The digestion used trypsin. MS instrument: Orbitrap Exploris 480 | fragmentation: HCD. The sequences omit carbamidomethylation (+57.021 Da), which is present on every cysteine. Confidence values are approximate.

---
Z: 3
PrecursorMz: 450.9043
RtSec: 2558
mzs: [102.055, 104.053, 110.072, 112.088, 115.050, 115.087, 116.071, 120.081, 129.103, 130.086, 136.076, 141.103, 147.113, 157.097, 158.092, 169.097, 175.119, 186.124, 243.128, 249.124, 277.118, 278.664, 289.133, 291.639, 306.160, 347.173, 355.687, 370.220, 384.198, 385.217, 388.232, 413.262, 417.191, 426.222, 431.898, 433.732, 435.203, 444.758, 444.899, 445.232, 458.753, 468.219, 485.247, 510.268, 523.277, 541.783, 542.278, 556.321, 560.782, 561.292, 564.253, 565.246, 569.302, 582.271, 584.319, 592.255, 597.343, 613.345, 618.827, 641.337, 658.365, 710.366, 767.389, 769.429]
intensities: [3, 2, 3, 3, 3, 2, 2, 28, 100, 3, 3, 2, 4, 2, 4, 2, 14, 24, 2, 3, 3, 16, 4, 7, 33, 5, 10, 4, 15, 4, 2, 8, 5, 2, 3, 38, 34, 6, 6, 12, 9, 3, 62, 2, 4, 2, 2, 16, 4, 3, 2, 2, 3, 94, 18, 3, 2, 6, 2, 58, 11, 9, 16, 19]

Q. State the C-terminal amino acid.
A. It is arginine (R).

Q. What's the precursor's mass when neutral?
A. M = (m/z − 1.00728) × 3 = 1349.691 Da.

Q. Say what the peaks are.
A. y(1)+ +R (175.119) | y(2)+ +M (306.160) | y(3)+ +E (435.203) | y(4)+ +F (582.271) | y(4)++ (291.639) | y(5)+ +K (710.366) | y(5)++ (355.687) | y(6)+ +G (767.389) | y(6)++ (384.198) | y(7)++ +V (433.732) | y(9)++ +RD (569.302) | y(10)++ +V (618.827) | y(11)+++ +G (431.898) | b(2)+ +GG (115.050) | b(4)+ +VR (370.220) | b(5)+ +D (485.247) | b(5)++ (243.128) | b(6)+ +V (584.319) | b(7)+ +G (641.337) | b(8)+ +K (769.429) | b(8)++ (385.217) | b(9)++ +F (458.753) | b(10)++ +E (523.277) | y(1)-NH3+ (158.092) | y(2)-NH3+ (289.133) | y(3)-H2O+ (417.191) | y(4)-NH3+ (565.246) | y(5)-NH3++ (347.173) | y(9)-NH3++ (560.782) | b(5)-NH3+ (468.219) | a(3)+ (186.124) | a(6)+ (556.321) | a(7)+ (613.345) | p-H2O+++ (444.899) | p-NH3+++ (445.232) | internal GV-CO (129.103) | internal GV (157.097) | internal FE-CO (249.124) | internal FE (277.118) | immonium E (102.055) | immonium M (104.053) | immonium R-NH3 (112.088) | immonium F (120.081)

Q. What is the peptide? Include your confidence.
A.
#1 GGVRDVGKFEMR - confident